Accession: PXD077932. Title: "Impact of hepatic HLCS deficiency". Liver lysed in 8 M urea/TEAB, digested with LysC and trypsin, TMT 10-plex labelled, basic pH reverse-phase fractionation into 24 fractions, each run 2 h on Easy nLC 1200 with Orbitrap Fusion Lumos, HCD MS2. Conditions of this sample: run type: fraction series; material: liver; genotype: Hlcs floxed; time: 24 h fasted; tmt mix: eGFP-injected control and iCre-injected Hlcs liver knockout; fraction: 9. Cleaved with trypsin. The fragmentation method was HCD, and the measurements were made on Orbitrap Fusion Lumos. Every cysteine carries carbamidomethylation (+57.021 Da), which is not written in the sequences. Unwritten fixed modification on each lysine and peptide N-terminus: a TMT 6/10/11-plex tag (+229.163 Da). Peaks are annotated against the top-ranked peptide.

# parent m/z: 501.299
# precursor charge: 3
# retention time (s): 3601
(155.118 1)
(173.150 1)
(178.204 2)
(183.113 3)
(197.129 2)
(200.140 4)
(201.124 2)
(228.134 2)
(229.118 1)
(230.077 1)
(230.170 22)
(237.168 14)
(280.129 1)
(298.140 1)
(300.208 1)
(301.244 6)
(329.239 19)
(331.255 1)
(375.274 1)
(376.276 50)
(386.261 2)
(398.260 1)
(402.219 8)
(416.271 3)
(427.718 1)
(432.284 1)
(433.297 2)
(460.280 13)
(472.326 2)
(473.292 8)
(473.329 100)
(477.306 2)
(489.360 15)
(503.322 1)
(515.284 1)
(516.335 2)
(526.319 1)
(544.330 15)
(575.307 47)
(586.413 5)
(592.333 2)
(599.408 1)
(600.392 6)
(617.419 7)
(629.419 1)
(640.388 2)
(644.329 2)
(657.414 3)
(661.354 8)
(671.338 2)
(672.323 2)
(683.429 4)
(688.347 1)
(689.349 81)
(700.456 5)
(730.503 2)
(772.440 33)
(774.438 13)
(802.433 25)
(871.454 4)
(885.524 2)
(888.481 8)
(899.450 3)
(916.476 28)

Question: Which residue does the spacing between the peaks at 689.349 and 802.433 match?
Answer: Gap: 113.084 | Match: leucine or isoleucine (L/I) | Residue mass: 113.084

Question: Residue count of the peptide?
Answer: 9 residues long.

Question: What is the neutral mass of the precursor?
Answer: Neutral mass: 1500.875 Da; formula: (m/z − 1.00728) × 3.

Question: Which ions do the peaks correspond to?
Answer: y1 = 376.28, y2 = 473.33, y2^2 = 237.17, y3 = 586.41, y4 = 700.46, b1 = 329.24, b2 = 460.28, b3 = 575.31, b4 = 689.35, b5 = 802.43, b6 = 916.48, y4-NH3 = 683.43, b4-H2O = 671.34, b4-NH3 = 672.32, b6-NH3 = 899.45, a1 = 301.24, a2 = 432.28, a4 = 661.35, a5 = 774.44, a6 = 888.48, internal NL-CO = 200.14, internal NL = 228.13, internal DN = 230.08, whole tag = 230.17

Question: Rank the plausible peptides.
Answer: VMDNLNLPK
Certainty: very likely, 90%

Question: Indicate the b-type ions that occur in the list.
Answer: b1, b2, b3, b4, b5 and b6.